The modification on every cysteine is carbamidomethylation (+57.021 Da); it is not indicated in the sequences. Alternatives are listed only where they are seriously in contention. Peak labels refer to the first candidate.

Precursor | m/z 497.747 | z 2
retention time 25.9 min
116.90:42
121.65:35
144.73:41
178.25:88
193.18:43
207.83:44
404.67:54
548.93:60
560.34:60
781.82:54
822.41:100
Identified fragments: y5+ 560.34, y7+ 822.41
Rank 1: ATDM(ox)TLAQK
Conf.: 0.90
PTMs: oxidation on M4; Chemical formula: C40H71N11O16S; Calculated mass: 993.4801 Da; Intensity explained: 26%; Source protein: Myosin-1 (myo-1, P02567)

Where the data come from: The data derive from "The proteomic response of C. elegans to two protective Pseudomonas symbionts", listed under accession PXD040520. The sample analysed here came from Caenorhabditis elegans. Conditions of this sample: material: whole body; genotype: wild type; treatment: Pseudomonas lurida MYb11; time: 12 h post L4 (young adult); medium: peptone-free medium plates. The peptides result from digestion with trypsin. MS2 spectra: HCD, acquired on Orbitrap Fusion Lumos.